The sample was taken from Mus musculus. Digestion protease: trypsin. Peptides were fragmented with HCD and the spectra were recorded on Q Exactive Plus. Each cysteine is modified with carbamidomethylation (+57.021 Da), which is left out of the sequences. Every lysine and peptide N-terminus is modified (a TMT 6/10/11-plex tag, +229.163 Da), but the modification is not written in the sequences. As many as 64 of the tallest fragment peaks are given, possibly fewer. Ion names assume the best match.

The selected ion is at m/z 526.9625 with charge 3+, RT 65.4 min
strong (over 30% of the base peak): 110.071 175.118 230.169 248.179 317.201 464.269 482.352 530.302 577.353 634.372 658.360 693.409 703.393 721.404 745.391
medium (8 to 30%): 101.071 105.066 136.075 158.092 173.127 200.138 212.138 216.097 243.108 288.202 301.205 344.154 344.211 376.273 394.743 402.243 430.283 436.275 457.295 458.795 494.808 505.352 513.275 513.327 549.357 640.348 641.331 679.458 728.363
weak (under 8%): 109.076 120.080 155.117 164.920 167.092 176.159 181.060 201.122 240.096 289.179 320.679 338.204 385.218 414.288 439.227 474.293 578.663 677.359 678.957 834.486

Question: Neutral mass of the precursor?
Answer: Evaluating 3 × (m/z − 1.00728) gives 1577.866 Da.

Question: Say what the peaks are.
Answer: y1 +R at 175.118; y2 +I at 288.202; y3 +N at 402.243; y4 +Q at 530.302; y5 +Q at 658.360; y6 +S at 745.391; b1 +S at 317.201; b2 +F at 464.269; b3 +L at 577.353; b4 +G at 634.372; b5 +S at 721.404; b6 +I at 834.486; y1-NH3 at 158.092; y3-NH3 at 385.218; y4-NH3 at 513.275; y5-NH3 at 641.331; y6-NH3 at 728.363; b5-H2O at 703.393; a2 at 436.275; a3 at 549.357; a5 at 693.409; int SI-CO at 173.127; int SI at 201.122; int SQ at 216.097; int QN at 243.108; int SQQ at 344.154; Imm-Q at 101.071; Imm-F at 120.080; cleaved tag at 230.169

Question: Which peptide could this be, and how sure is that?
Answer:
1. SFLGSISQQNIR	0.99

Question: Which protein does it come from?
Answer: PIH1 domain-containing protein 1 (Pih1d1, Q9CQJ2), residues 169 to 180.